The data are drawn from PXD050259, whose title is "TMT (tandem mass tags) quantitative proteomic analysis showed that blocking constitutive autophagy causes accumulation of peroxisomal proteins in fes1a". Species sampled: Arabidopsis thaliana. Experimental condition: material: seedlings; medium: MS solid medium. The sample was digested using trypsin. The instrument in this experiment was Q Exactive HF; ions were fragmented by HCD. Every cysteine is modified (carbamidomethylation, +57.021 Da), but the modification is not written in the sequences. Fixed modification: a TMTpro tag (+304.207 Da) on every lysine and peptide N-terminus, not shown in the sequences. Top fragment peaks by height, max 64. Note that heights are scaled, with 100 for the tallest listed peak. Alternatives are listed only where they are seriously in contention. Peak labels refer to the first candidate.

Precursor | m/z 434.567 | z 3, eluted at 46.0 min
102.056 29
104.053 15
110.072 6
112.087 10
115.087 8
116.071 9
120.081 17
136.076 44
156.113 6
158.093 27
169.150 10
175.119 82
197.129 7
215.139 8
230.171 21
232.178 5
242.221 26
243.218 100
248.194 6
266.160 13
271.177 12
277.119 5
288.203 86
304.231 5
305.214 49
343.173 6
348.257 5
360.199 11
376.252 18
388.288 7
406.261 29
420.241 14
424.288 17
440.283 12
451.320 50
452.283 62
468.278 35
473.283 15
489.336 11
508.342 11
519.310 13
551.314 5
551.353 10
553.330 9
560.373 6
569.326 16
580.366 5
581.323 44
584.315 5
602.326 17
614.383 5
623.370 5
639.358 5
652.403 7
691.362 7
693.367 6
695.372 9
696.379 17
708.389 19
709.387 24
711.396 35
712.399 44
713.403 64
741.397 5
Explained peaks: 175.12 y(1) +R, 360.20 y(3) +NA, 473.28 y(4) +I, 602.33 y(5) +E, 468.28 b(1) +Y, 569.33 b(2) +T, 158.09 y(1)-NH3, 343.17 y(3)-NH3, 584.32 y(5)-H2O, 551.31 b(2)-H2O, 440.28 a(1), 102.06 imm(E), 104.05 imm(M), 112.09 imm(R-NH3), 136.08 imm(Y), 305.21 intact tag
Peptide candidates:
* YTMEINAR | near certain
Elemental formula: C50[13C]7H93N13[15N]2O17S
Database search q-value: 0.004